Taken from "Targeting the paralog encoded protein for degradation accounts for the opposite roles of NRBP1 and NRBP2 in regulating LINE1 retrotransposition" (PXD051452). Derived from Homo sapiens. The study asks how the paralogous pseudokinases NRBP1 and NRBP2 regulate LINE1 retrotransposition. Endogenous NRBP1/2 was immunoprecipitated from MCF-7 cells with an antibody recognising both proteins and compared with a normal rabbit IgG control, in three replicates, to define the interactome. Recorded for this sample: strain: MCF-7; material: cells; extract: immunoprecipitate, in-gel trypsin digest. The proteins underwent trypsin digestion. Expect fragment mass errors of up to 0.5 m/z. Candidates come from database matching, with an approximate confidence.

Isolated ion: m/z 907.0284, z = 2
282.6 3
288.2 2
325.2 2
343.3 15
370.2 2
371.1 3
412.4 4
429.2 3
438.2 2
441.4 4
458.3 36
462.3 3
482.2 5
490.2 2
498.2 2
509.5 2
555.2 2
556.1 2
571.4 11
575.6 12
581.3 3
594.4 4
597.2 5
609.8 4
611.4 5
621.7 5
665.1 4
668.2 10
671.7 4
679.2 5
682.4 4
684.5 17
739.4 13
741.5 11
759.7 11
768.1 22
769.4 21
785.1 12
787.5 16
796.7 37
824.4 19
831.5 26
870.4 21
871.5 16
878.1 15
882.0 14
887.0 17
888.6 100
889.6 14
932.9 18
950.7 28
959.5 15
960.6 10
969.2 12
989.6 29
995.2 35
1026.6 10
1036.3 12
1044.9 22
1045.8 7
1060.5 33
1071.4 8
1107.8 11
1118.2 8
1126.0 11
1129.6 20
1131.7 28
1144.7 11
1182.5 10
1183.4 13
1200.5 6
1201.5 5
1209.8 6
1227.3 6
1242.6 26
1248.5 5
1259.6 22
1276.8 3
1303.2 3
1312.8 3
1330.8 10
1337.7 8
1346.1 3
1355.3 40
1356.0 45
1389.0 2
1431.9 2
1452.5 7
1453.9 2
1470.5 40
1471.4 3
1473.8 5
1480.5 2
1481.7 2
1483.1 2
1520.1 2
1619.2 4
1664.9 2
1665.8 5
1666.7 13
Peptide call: LLLE[Methyl]AQAATGFLLDPVK
Confidence: 90%
Mods: methylation on E4 | Cleavages seen: 13 of 16 | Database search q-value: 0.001 | Protein match: Plectin (PLEC, Q15149) | Position in protein: 3859-3875 | Order not shown by the fragments: P15-V16
Ion assignments:
325.2  y_3-H2O
343.3  y_3
458.3  y_4
571.4  y_5
682.4  b_6
684.5  y_6
785.1  y_15-H2O 2+
824.4  b_8
831.5  y_7
870.4  y_8-H2O
888.6  y_8
889.6  y_8 M+1
989.6  y_9
1060.5  y_10
1129.6  b_11
1131.7  y_11
1242.6  b_12 or y_12-NH3
1259.6  y_12
1330.8  y_13
1337.7  b_13-H2O
1356.0  b_13
1453.9  b_14-NH3
1470.5  b_14
1471.4  b_14 M+1
1473.8  y_14
1666.7  b_16